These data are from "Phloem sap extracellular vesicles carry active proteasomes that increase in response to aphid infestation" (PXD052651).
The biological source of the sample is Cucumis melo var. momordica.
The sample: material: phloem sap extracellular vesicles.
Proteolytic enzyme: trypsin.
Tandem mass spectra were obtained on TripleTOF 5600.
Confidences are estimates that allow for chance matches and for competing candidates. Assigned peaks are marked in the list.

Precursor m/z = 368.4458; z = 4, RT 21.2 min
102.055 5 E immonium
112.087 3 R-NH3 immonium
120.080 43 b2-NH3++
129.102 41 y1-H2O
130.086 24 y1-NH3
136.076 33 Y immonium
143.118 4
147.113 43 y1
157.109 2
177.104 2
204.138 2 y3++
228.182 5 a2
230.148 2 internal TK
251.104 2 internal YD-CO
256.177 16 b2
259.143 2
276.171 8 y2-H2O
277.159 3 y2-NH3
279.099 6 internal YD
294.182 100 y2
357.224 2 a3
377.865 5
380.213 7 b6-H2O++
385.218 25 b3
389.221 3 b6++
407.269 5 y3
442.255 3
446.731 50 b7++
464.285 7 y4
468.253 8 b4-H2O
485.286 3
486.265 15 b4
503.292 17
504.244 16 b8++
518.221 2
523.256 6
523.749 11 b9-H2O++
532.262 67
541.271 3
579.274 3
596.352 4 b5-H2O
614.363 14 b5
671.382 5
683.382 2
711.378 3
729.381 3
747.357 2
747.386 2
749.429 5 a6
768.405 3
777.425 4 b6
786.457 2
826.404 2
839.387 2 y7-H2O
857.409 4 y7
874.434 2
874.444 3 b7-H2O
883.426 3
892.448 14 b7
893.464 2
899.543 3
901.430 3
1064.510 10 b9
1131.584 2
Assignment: RVETKYDDGIFK [firm]
Explained intensity: 77% | Backbone bonds with an ion: 10 of 11 | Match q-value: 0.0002 | Observed mass: 1469.754 Da | Stretches of unproven order: R1-V2